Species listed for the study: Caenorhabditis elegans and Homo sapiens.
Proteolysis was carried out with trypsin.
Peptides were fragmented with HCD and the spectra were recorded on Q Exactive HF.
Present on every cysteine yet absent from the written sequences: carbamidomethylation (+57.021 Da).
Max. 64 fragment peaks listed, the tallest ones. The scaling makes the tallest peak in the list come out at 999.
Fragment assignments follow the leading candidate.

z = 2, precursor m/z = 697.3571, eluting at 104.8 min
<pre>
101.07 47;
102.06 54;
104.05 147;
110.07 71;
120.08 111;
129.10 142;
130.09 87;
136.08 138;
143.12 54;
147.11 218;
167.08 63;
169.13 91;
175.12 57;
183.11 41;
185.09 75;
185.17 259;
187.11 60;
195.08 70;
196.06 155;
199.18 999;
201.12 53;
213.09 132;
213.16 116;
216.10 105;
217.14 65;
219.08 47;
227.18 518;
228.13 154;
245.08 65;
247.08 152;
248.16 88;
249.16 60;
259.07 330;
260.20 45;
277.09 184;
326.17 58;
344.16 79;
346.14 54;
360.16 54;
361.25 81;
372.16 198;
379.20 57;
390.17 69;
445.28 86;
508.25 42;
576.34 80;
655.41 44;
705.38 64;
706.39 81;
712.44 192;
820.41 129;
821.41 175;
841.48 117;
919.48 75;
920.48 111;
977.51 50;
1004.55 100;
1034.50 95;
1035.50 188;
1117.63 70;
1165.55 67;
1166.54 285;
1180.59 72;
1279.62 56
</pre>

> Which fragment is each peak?
102.06 is a1; 104.05 is imm(M); 129.10 is y1-H2O; 130.09 is y1-NH3; 136.08 is imm(Y); 147.11 is y1; 213.09 is b2-CH4SO; 259.07 is b2-H2O; 260.20 is y2; 277.09 is b2; 326.17 is b3-CH4SO; 372.16 is b3-H2O; 390.17 is b3; 445.28 is y4; 655.41 is y6; 712.44 is y7; 841.48 is y8; 1004.55 is y9; 1117.63 is y10

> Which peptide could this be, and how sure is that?
1. EM[Oxidation]LYEGPINALK (99%)

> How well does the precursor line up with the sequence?
The error is +2.7 ppm, given a calculated m/z of 697.3552.